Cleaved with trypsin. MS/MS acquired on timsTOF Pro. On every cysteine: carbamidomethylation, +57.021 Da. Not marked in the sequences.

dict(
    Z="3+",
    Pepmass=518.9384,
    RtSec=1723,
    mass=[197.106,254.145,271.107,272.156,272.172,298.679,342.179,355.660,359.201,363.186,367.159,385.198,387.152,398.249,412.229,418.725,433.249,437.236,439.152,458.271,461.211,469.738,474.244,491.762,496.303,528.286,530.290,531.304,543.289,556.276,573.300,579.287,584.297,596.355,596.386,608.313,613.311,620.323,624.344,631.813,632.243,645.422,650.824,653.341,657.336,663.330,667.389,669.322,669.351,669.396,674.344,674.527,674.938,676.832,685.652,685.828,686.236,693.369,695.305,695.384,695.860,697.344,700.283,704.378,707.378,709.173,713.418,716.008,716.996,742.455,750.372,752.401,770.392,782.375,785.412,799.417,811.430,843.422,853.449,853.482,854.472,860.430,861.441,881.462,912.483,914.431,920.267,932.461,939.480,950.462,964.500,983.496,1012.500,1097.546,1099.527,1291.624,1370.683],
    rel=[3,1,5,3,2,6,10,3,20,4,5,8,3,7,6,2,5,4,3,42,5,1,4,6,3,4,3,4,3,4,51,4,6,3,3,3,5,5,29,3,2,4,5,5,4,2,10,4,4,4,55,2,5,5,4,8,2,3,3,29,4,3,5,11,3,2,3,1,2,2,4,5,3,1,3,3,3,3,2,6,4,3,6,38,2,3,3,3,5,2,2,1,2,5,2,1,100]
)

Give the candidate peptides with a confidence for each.
ALGRPEAWTDVSPR
Estimated probability: 99%

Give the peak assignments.
y2 = 272.172, y3 = 359.201, y4 = 458.271, y5 = 573.300, y6 = 674.344, y7 = 860.430, y10^2+ = 579.287, y11^2+ = 657.336, y12 = 1370.683, b4 = 398.249, b6 = 624.344, b7 = 695.384, b8 = 881.462, b9^2+ = 491.762, b10 = 1097.546, y3-NH3 = 342.179, y5-NH3 = 556.276, y8-NH3 = 914.431, y12-H2O^2+ = 676.832, b9-H2O = 964.500, a6 = 596.355, a7 = 667.389

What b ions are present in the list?
b4, b6, b7, b8, b9 and b10.

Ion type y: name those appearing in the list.
y2, y3, y4, y5, y6, y7, y10, y11 and y12.

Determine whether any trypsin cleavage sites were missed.
No, none.